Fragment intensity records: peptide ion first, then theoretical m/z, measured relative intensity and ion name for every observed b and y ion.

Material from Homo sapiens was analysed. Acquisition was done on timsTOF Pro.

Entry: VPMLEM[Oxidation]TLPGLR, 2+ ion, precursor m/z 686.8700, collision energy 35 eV
197.128 506 b2
328.169 418 b3
345.224 493 y3
441.253 662 b4
442.277 999 y4
555.361 699 y5
656.409 331 y6
803.444 381 y7
932.487 487 y8
1045.571 262 y9
1176.612 312 y10

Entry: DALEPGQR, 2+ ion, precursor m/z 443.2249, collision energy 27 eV
300.155 358 b3
360.199 234 y3
457.252 999 y4
586.294 671 y5
699.378 189 y6
770.416 287 y7

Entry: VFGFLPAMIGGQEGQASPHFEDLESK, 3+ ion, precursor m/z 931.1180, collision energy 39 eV
234.145 304 y2
304.166 626 b3
451.234 211 b4
476.271 269 y4
502.738 380 y8^2
564.318 738 b5
591.298 423 y5
594.780 200 y10^2
694.328 230 y12^2
720.341 427 y6
732.408 361 b7
787.360 323 y14^2
863.448 292 b8
867.409 434 y7
879.900 380 y16^2
908.411 315 y17^2
964.953 365 y18^2
976.532 284 b9
1004.468 373 y8
1030.473 507 y19^2
1033.554 242 b10
1065.992 242 y20^2
1101.521 207 y9
1114.518 999 y21^2
1171.060 411 y22^2
1188.553 277 y10
1259.590 219 y11
1273.105 88 y24^2
1346.639 315 y25^2
1603.794 215 b16

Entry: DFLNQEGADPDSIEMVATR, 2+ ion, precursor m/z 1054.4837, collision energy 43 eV
347.204 999 y3
490.230 431 b4
577.313 534 y5
618.288 705 b5
706.355 602 y6
747.331 520 b6
875.389 575 b8
906.471 322 y8
990.416 643 b9
1118.551 609 y10
1233.578 568 y11
1361.637 62 y13
1490.679 424 y14

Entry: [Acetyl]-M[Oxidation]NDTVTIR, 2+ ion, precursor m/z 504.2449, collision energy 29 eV
288.203 565 y2
488.319 357 y4
589.367 511 y5
704.394 515 y6
818.437 999 y7

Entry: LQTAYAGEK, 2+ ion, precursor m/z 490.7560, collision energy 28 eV
276.155 676 y2
333.177 962 y3
404.214 433 y4
567.277 514 y5
638.314 404 y6
739.362 999 y7
867.421 367 y8

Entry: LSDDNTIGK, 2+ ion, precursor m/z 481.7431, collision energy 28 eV
317.218 999 y3
418.266 500 y4
431.177 476 b4
532.309 399 y5
646.268 399 b6
647.336 606 y6
762.363 642 y7
849.395 696 y8

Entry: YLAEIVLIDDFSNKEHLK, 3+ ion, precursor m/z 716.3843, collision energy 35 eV
277.155 622 b2
397.256 654 y3
501.772 409 y8^2
616.799 579 y10^2
673.341 489 y11^2
768.436 292 y6
779.417 377 y13^2
835.959 510 y14^2
900.481 319 y15^2
915.555 500 b8
935.999 999 y16^2
1002.537 239 y8
1232.591 319 y10
1345.675 409 y11
1458.759 372 y12

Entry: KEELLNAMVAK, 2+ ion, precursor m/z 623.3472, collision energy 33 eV
613.356 770 b5
633.339 947 y6
727.398 621 b6
746.423 333 y7
798.436 674 b7
859.507 488 y8
929.476 999 b8
988.550 289 y9
1028.544 326 b9
1099.582 437 b10
1117.592 496 y10

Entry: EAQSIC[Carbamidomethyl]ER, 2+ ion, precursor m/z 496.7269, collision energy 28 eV
304.162 299 y2
464.192 945 y3
577.276 328 y4
664.308 999 y5
792.367 685 y6
863.404 313 y7

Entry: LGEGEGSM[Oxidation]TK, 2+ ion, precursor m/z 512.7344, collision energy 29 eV
300.155 919 b3
357.177 999 b4
395.196 687 y3
482.228 598 y4
539.249 767 y5
543.241 580 b6
668.292 544 y6
725.313 312 y7
854.356 419 y8
911.378 919 y9

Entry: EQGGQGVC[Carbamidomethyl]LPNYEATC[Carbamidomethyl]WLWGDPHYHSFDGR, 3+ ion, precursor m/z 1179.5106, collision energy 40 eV
558.255 902 y9^2
581.268 80 y5
656.300 787 b7
718.327 460 y6
816.331 946 b8
881.390 999 y7
929.415 486 b9
1199.011 769 y19^2
1304.559 495 y21^2
1441.116 637 y23^2
1519.161 521 y25^2